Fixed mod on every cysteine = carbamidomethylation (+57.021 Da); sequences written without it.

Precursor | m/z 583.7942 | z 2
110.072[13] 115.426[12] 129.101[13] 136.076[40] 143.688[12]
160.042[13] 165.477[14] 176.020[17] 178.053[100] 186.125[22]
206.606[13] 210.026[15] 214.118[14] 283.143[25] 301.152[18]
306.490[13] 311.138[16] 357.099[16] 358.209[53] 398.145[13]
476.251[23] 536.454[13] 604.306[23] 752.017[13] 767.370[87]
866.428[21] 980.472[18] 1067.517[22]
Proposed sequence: VSNVYQNQSK
Chance of being right: 99%
Other contenders: none found
Modifications: none | Elemental formula: C49H79N15O18 | Theoretical neutral mass: 1165.5728 Da | Precursor mass error: +0.9 ppm | Backbone bonds with an ion: 6 of 9 | Residues the ladder does not order: N7-K10
Peaks accounted for: 476.25 = y4, 604.31 = y5, 767.37 = y6, 866.43 = y7, 980.47 = y8, 1067.52 = y9, 301.15 = b3, 129.10 = y1-H2O, 283.14 = b3-H2O, 186.13 = internal NV-CO, 214.12 = internal NV, 136.08 = Imm-Y

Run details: Protein digestion was performed with trypsin. Instrument: Q Exactive, HCD.